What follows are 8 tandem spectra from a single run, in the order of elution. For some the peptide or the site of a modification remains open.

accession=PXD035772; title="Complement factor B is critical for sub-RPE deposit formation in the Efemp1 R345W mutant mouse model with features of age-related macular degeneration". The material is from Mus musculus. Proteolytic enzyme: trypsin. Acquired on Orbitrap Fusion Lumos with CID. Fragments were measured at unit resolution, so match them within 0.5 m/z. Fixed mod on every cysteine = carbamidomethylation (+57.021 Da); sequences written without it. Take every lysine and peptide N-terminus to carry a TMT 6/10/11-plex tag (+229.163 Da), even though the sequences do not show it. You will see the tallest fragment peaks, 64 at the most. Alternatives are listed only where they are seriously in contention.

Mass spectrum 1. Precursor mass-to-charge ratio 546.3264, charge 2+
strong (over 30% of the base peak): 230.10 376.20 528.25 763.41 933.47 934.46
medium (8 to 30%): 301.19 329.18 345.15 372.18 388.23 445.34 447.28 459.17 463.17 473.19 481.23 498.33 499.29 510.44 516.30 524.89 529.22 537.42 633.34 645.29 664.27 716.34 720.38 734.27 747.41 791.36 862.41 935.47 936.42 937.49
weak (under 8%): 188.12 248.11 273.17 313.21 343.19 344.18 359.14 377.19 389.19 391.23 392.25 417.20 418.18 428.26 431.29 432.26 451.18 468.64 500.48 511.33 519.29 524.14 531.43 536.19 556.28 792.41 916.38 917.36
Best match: none found
Precursor neutral mass: 1090.638 Da

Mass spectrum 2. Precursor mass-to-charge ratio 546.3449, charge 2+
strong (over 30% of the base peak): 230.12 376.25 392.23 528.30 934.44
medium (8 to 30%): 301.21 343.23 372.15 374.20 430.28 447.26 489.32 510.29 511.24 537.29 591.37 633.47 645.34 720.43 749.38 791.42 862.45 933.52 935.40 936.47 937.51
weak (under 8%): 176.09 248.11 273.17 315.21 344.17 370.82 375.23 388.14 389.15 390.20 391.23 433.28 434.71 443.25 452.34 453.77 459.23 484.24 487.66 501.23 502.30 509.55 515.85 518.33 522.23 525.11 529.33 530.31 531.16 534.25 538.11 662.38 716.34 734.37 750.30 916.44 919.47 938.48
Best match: LSAGSAK
Confidence in the match: leaning, 80%
Precursor neutral mass: 1090.675 Da
Labelled peaks:
mz,ion
376.25,y1+
447.26,y2+
534.25,y3+
591.37,y4+
662.38,y5+
749.38,y6+
343.23,b1+
430.28,b2+
501.23,b3+
645.34,b5+
716.34,b6+
315.21,a1+
537.29,precursor-H2O++
750.30,y6+ isotope

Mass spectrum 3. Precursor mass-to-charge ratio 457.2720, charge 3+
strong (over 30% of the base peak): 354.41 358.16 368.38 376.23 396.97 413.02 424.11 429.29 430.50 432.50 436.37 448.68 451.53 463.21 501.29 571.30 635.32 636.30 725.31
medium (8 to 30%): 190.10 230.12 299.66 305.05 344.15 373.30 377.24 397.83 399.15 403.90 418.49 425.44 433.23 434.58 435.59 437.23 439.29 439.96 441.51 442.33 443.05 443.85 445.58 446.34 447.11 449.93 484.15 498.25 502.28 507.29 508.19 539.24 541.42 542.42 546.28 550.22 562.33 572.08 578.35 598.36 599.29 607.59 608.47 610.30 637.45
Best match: ASLPHGAMK
Confidence in the match: leaning, 75%
Precursor neutral mass: 1368.794 Da
Labelled peaks:
mz,ion
376.23,y1+
507.29,y2+
578.35,y3+
635.32,y4+
501.29,b3+
598.36,b4+
299.66,b4++
368.38,b5++
396.97,b6++
432.50,b7++
451.53,precursor-H2O+++
377.24,y1+ isotope
599.29,b4+ isotope

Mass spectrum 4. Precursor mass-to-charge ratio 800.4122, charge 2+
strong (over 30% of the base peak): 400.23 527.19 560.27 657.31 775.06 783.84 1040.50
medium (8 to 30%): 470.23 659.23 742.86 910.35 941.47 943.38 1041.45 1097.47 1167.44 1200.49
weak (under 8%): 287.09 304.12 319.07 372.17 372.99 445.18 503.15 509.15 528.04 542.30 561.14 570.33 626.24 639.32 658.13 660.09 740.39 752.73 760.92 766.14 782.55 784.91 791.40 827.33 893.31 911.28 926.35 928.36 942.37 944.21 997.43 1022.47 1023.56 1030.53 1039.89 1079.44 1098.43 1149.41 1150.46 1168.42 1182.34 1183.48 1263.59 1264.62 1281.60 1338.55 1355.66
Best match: no reliable match
Precursor neutral mass: 1598.810 Da

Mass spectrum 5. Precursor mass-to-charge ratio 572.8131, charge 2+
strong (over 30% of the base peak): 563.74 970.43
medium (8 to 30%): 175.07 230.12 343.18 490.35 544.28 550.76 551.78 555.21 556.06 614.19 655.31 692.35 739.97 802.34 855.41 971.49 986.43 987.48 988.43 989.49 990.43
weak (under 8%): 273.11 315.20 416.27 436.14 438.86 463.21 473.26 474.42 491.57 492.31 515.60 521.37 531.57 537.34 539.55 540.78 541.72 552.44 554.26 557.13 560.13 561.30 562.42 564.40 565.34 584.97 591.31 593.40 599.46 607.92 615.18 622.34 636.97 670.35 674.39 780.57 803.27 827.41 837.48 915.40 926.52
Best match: LFTTYDR
Confidence in the match: fairly confident, 90%
Chemical formula: C50[13C]4H82N11[15N]O15
Share of listed intensity explained: 48%
Bond coverage: 6 of 6
Precursor neutral mass: 1143.612 Da
Labelled peaks:
mz,ion
175.07,y1+
554.26,y4+
655.31,y5+
802.34,y6+
343.18,b1+
490.35,b2+
591.31,b3+
692.35,b4+
855.41,b5+
970.43,b6+
273.11,y2-NH3+
436.14,y3-NH3+
674.39,b4-H2O+
837.48,b5-H2O+
315.20,a1+
827.41,a5+
563.74,precursor-H2O++
803.27,y6+ isotope
971.49,b6+ isotope

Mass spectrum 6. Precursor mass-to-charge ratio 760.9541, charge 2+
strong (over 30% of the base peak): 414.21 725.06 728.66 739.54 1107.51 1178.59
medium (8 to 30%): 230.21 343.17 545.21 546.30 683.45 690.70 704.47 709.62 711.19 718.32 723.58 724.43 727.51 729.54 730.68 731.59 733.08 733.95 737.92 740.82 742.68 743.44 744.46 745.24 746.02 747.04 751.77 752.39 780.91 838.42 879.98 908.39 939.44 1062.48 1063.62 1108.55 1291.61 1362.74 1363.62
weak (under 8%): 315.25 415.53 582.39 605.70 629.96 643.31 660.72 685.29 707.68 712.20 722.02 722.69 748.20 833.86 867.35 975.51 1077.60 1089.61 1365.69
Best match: LAPATPSPLTAPR
Confidence in the match: fairly confident, 90%
Chemical formula: C66[13C]4H118N17[15N]O19
Share of listed intensity explained: 32%
Bond coverage: 6 of 12
Precursor neutral mass: 1519.894 Da
Labelled peaks:
mz,ion
838.42,y8+
939.44,y9+
1107.51,y11+
1178.59,y12+
414.21,b2+
582.39,b4+
683.45,b5+
867.35,b7+
1077.60,b9+
724.43,y7-NH3+
1089.61,y11-H2O+
315.25,a1+
343.17,y3+ or b1+
751.77,precursor-H2O++
1108.55,y11+ isotope

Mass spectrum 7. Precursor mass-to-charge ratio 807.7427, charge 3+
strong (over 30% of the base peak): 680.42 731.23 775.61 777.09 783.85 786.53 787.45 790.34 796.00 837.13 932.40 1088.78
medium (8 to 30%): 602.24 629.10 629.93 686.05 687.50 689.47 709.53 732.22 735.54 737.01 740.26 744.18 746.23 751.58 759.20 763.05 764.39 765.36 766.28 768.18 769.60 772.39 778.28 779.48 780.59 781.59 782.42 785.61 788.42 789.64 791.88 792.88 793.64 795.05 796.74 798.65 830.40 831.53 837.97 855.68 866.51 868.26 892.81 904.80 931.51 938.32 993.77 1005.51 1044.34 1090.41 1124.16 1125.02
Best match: none found
Precursor neutral mass: 2420.206 Da

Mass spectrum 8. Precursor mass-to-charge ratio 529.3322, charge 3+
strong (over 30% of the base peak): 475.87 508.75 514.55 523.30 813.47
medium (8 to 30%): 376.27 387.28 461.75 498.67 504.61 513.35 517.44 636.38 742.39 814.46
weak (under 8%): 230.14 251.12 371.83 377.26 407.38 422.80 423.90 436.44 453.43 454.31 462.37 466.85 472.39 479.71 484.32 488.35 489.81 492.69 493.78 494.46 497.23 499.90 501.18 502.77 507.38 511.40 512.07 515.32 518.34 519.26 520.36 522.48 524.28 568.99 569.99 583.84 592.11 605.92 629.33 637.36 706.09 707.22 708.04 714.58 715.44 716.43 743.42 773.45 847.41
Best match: ALTGGIAHLFK
Confidence in the match: fairly confident, 95%
Chemical formula: C69[13C]8H126N16[15N]2O17
Share of listed intensity explained: 43%
Bond coverage: 6 of 10
Precursor neutral mass: 1584.975 Da
Labelled peaks:
mz,ion
376.27,y1+
523.30,y2+
636.38,y3+
773.45,y4+
387.28,y4++
422.80,y5++
629.33,b5+
742.39,b6+
813.47,b7+
475.87,b8++
605.92,b10++
377.26,y1+ isotope
524.28,y2+ isotope
637.36,y3+ isotope
743.42,b6+ isotope
814.46,b7+ isotope